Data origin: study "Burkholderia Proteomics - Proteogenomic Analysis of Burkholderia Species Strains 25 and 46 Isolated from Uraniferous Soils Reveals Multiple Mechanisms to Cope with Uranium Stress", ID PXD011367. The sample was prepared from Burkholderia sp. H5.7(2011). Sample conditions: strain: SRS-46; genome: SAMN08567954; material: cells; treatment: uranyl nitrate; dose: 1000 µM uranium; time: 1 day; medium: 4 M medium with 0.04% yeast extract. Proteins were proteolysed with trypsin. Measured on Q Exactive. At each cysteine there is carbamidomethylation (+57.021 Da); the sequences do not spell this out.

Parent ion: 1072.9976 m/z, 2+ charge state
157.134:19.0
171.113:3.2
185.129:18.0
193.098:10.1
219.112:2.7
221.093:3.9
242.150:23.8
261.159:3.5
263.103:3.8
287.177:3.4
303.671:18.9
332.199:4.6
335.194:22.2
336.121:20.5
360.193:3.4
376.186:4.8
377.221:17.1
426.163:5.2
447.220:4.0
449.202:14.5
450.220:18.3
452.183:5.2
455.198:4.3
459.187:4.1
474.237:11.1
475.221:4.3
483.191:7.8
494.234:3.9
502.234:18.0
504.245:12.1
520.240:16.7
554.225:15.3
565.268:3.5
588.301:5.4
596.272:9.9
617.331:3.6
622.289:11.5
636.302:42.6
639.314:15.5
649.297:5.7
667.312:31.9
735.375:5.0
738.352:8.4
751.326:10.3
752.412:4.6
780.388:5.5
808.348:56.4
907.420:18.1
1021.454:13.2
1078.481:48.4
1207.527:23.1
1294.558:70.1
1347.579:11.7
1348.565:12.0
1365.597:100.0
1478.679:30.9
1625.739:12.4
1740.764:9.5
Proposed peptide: ALGYDFIASEGNVGDWDSTK
Confidence: high, 99%
Runners-up: none
Explained intensity: 81%
Cleavages seen: 16 of 19
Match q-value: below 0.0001
Measured neutral mass: 2143.981 Da
Residues the ladder does not order: A1-L2, S18-K20
Peaks accounted for: 1365.60 -> y13, 1294.56 -> y12, 808.35 -> y7, 1078.48 -> y10, 636.30 -> y5, 667.31 -> b6, 1478.68 -> y14, 242.15 -> b3, 1207.53 -> y11, 335.19 -> y3, 336.12 -> internal-GYD, 157.13 -> a2, 450.22 -> y4, 907.42 -> y8, 185.13 -> b2, 502.23 -> b5-H2O, 520.24 -> b5, 639.31 -> a6, 449.20 -> internal-LGYD, 1021.45 -> y9, 1625.74 -> y15, 1348.57 -> y13-NH3, 1347.58 -> y13-H2O, 751.33 -> y6, 193.10 -> internal-GY-CO, 1740.76 -> y16, 483.19 -> internal-GYDF, 649.30 -> b6-H2O, 780.39 -> b7, 376.19 -> internal-DFI, 332.20 -> internal-FIA, 221.09 -> internal-GY, 263.10 -> internal-DF, 261.16 -> internal-FI, 171.11 -> internal-LG